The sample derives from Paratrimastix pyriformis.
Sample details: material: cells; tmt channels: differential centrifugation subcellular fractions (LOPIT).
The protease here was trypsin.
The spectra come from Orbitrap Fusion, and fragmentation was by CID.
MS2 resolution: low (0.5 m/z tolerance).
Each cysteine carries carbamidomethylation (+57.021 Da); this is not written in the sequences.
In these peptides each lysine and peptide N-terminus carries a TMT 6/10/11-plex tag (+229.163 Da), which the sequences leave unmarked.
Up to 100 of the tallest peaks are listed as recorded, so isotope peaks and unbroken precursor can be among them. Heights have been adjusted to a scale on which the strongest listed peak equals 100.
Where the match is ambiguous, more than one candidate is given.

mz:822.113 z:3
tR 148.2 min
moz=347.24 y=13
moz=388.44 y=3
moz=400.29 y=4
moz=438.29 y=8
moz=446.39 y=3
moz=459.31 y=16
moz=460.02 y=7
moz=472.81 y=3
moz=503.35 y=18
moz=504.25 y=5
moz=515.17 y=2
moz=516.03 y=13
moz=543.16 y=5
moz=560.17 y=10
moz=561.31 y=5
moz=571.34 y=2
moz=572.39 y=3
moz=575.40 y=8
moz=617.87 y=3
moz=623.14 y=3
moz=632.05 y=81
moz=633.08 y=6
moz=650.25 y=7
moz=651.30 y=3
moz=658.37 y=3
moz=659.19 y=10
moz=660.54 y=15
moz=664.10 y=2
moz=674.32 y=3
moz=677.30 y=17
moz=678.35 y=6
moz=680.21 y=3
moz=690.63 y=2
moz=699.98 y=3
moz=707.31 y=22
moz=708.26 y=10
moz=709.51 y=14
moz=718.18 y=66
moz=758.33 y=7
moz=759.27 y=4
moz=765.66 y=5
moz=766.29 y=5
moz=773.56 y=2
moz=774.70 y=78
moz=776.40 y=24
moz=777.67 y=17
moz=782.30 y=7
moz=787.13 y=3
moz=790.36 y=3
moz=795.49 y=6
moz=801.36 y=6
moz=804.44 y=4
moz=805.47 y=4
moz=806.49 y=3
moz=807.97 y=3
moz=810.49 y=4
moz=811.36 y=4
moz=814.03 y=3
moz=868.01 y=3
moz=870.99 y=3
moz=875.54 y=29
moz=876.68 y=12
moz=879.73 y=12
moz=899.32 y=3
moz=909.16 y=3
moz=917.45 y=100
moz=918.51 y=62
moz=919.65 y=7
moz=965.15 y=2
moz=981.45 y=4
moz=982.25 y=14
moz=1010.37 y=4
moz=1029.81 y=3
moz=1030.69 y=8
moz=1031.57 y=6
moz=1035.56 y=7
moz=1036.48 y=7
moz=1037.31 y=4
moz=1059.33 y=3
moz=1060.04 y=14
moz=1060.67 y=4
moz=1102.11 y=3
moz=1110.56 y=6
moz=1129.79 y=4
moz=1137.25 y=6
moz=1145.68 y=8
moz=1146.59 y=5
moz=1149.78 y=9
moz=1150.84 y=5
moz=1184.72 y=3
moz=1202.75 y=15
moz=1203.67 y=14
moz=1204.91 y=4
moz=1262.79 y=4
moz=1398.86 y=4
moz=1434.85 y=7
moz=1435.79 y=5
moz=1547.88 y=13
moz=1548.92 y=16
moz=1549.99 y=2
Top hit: YQGVVVCNLGDLPLGFGVTAR
Certainty: firm
Alternatives: nothing close
PTMs: only the fixed ones
Organism: Paratrimastix pyriformis
Termini: one end was not made by the enzyme
Order not fixed by the main ion series: Y1-V4, P13-L14, G15-F16, T19-R21
Peak identities:
y3 347.24
y4 446.39
y5 503.35
y7 707.31
y9 917.45
y9(2+) 459.31
y10 1030.69
y10(2+) 516.03
y12 1202.75
y13(2+) 658.37
y15(2+) 795.49
b4 677.30
b5 776.40
b6 875.54
b6(2+) 438.29
b7 1035.56
b8 1149.78
b9 1262.79
b9(2+) 632.05
b10(2+) 660.54
b11 1434.85
b11(2+) 718.18
b12 1547.88
b12(2+) 774.70
b14(2+) 879.73
b18(2+) 1060.04
b3-H2O 560.17
y11 or b20(2+) 1145.68
b4 M+1 678.35
y7 M+1 708.26
b6 M+1 876.68
y9 M+1 918.51
y10 M+1 1031.57
b8 M+1 1150.84
b11 M+1 1435.79
b12 M+1 1548.92